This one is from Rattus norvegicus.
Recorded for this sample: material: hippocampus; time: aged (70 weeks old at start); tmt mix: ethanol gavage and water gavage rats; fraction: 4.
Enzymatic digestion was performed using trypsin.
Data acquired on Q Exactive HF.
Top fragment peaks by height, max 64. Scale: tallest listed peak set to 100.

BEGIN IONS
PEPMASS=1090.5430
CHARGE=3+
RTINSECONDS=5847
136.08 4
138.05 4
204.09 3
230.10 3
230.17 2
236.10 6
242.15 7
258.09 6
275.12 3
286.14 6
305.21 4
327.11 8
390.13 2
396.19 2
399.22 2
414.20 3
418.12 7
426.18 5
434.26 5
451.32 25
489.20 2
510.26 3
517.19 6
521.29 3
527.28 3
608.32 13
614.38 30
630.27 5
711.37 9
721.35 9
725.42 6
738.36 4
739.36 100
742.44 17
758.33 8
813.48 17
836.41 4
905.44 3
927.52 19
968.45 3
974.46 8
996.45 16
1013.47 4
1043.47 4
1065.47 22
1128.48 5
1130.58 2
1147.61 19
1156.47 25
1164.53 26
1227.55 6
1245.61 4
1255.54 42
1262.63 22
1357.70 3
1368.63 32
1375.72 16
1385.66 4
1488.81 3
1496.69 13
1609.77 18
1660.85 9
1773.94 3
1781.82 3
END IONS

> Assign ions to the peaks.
[(451.32, "y1"), (614.38, "y2"), (742.44, "y3"), (813.48, "y4"), (927.52, "y5"), (1147.61, "y7"), (1262.63, "y8"), (1375.72, "y9"), (1488.81, "y10"), (1660.85, "y12"), (1773.94, "y13"), (434.26, "b1"), (521.29, "b2"), (608.32, "b3"), (739.36, "b4"), (836.41, "b5"), (996.45, "b6"), (1156.47, "b7"), (1255.54, "b8"), (1368.63, "b9"), (1496.69, "b10"), (1609.77, "b11"), (1781.82, "b13"), (725.42, "y3-NH3"), (1130.58, "y7-NH3"), (1245.61, "y8-NH3"), (1357.70, "y9-H2O"), (721.35, "b4-H2O"), (711.37, "a4"), (968.45, "a6"), (1128.48, "a7"), (1227.55, "a8"), (230.10, "internal-PC(+57.02)-CO"), (242.15, "internal-LQ"), (258.09, "internal-PC(+57.02)"), (286.14, "internal-LGD"), (399.22, "internal-LGDI"), (414.20, "internal-QLGD"), (418.12, "internal-PC(+57.02)C(+57.02)"), (517.19, "internal-PC(+57.02)C(+57.02)V"), (630.27, "internal-PC(+57.02)C(+57.02)VL"), (758.33, "internal-PC(+57.02)C(+57.02)VLQ"), (136.08, "immonium Y"), (305.21, "cleaved tag")]

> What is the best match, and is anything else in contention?
1. (+304.21)-ESSMPC(+57.02)C(+57.02)VLQLGDIIDGYNAQYK(+304.21) (99%)

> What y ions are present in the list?
y1, y2, y3, y4, y5, y7, y8, y9, y10, y12 and y13.

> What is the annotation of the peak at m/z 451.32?
Assignment for m/z 451.32: y1, i.e. the last residue (K), charge 1+.

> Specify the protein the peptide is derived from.
Manganese-dependent ADP-ribose/CDP-alcohol diphosphatase (Adprm, Q5M886), residues 62 to 84.